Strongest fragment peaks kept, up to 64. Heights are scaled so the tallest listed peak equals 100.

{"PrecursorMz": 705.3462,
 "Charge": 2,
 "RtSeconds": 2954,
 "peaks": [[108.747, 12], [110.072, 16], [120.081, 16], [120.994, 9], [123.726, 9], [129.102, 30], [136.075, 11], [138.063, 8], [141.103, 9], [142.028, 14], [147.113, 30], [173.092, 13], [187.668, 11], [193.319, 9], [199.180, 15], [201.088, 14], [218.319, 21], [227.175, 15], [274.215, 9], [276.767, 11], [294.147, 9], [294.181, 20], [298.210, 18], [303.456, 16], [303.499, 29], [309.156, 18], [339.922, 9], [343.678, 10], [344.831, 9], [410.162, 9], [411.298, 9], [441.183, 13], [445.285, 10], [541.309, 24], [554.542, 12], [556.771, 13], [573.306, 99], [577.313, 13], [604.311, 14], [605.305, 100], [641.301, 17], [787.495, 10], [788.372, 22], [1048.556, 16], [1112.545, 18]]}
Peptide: EAPPNLFSIM[Oxidation]M[Oxidation]K
Est. probability: 99%
Could also be: none in contention
Modifications: oxidation on M10 and oxidation on M11; Calculated monoisotopic mass: 1408.6731 Da; Error: +3.4 ppm; Intensity explained: 54%; Observed mass: 1408.678 Da
Assigned peaks: F immonium 120.081, y1-H2O 129.102, y1 147.113, a2 173.092, b2 201.088, y2 294.147, internal-PPN 309.156, y3 441.183, y9++ 556.771, y10-CH4SO++ 573.306, b6-H2O 604.311, y10++ 605.305, y5 641.301, y6 788.372, y9-CH4SO 1048.556, y9 1112.545

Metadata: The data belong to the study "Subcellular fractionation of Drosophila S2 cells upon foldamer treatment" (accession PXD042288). The sample was taken from Drosophila melanogaster. Recorded for this sample: material: cultured cells; medium: Schneider's Drosophila medium; time: 48 h. The proteins had been digested by trypsin. The fragmentation method was HCD, and the measurements were made on Q Exactive HF.